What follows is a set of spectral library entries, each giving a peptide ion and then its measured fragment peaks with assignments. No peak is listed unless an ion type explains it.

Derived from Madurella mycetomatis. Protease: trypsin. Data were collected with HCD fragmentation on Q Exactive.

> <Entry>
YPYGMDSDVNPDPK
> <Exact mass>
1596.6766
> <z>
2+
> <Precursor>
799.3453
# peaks
* 147.112 -> 17.3 y1
* 213.087 -> 5.6 int PD
* 214.119 -> 5.2 int VN
* 226.156 -> 13.5 y2-H2O
* 233.129 -> 50.6 a2
* 244.165 -> 100.0 y2
* 261.124 -> 20.5 b2
* 318.146 -> 22.9 int PYG
* 456.244 -> 25.0 y4
* 481.205 -> 9.2 b4
* 564.213 -> 13.8 int PYGMD
* 570.290 -> 13.1 y5
* 929.339 -> 13.7 b8
* 1174.512 -> 21.2 y11
How sure: 99%

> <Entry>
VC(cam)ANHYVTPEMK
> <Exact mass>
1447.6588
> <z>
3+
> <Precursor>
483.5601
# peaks
* 147.113 -> 63.7 y1
* 260.107 -> 15.9 b2
* 260.143 -> 12.8 y2-H2O
* 278.152 -> 100.0 y2
* 323.147 -> 33.1 int ANH
* 328.150 -> 20.0 int TPE
* 346.117 -> 22.0 int C(cam)AN
* 358.143 -> 14.0 int PEM
* 389.184 -> 18.5 y3-H2O
* 415.174 -> 17.9 int NHY
* 504.248 -> 96.2 y4
* 554.251 -> 14.4 a5
* 582.250 -> 19.8 b5
* 605.295 -> 30.5 y5
* 704.365 -> 17.9 y6
* 745.304 -> 31.0 b6
* 867.426 -> 21.1 y7
How sure: 99%

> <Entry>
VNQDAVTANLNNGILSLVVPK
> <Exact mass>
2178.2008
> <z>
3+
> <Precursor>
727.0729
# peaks
* 147.113 -> 20.3 y1
* 214.119 -> 17.2 b2
* 226.156 -> 15.9 y2-H2O
* 244.165 -> 100.0 y2
* 285.156 -> 7.5 int NGI
* 286.141 -> 9.9 int DAV
* 287.137 -> 10.2 int TAN
* 296.197 -> 16.1 int VVP
* 300.192 -> 15.7 int SLV
* 314.209 -> 7.7 int ILS
* 342.177 -> 9.5 b3
* 343.234 -> 25.2 y3
* 358.136 -> 17.2 int NQD
* 399.258 -> 9.4 int SLVV
* 400.218 -> 8.0 int TANL
* 413.276 -> 11.1 int LSLV
* 429.174 -> 21.2 int NQDA
* 457.208 -> 8.7 b4
* 511.215 -> 15.1 b5-NH3
* 528.242 -> 18.6 b5
* 642.421 -> 22.8 y6
* 755.505 -> 29.4 y7
* 781.385 -> 8.8 b8-H2O
* 799.397 -> 7.6 b8
* 925.606 -> 14.8 y9
How sure: 99%

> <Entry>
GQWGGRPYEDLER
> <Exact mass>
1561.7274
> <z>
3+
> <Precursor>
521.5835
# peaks
* 158.092 -> 14.8 a2
* 159.092 -> 100.0 immonium W
* 169.061 -> 47.1 b2-NH3
* 175.119 -> 91.6 y1
* 186.087 -> 37.7 b2
* 271.151 -> 20.3 int GGR
* 417.247 -> 81.5 y3
* 457.226 -> 14.4 int WGGR
* 505.194 -> 16.3 int PYED
* 532.268 -> 24.6 y4
* 596.288 -> 87.4 y10(2+)
* 661.315 -> 18.4 y5
* 689.327 -> 60.3 y11(2+)
* 824.372 -> 16.4 y6
* 921.425 -> 87.2 y7
How sure: 99%